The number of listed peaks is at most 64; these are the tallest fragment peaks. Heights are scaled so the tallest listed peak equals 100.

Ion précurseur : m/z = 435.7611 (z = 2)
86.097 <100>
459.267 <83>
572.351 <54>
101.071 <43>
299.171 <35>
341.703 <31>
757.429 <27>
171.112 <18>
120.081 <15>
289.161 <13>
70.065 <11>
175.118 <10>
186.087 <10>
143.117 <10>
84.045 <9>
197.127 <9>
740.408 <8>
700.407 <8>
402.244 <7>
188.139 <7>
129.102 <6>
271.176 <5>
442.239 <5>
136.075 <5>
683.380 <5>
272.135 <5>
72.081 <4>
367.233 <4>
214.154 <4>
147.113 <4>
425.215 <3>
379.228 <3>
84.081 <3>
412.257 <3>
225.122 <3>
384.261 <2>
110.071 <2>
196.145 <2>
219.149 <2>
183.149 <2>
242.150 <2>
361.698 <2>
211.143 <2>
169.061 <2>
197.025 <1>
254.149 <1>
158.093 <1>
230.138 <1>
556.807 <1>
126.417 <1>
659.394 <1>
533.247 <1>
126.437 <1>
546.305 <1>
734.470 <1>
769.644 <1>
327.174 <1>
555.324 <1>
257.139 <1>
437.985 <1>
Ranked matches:
1) LGQLGLNR (confident)
Calculated mass: 869.5083 Da | Mass error: -0.7 ppm | Source protein: PH domain-containing protein (SMACR_05397, A0A8S8ZP47) | Order not shown by the fragments: none
Peak assignments: 86.097 [imm(L/I)] | 459.267 [y4+] | 572.351 [y5+] | 101.071 [imm(Q)] | 299.171 [b3+] | 757.429 [y7+] | 171.112 [b2+] | 289.161 [y2+] | 175.118 [y1+] | 186.087 [int GQ] | 143.117 [a2+] | 84.045 [imm(Q-NH3)] | 740.408 [y7-NH3+] | 700.407 [y6+] | 402.244 [y3+] | 271.176 [a3+] | 442.239 [y4-NH3+] | 683.380 [y6-NH3+] | 272.135 [y2-NH3+] | 214.154 [int QL-CO] | 412.257 [b4+] | 384.261 [a4+] | 242.150 [int QL] | 158.093 [y1-NH3+] | 230.138 [y4++] | 555.324 [y5-NH3+]

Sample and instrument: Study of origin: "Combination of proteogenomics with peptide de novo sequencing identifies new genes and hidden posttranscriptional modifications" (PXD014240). Organism: Sordaria macrospora. Mycelium ground in liquid nitrogen, buffer extraction, ethanol precipitation, trypsin or GluC digestion; fractionated peptides on Ultimate 3000 nanoLC with Q Exactive HF, or unfractionated on Orbitrap Fusion Lumos for label-free quantification and PRM; PEAKS searches. Conditions of this sample: strain: R19027 (wild type); genotype: wild type; genome: PRJNA391581; material: mycelium; time: 7 days; medium: BMM liquid medium; method: trypsin digestion, pH 8. Enzymatic digestion was performed using trypsin.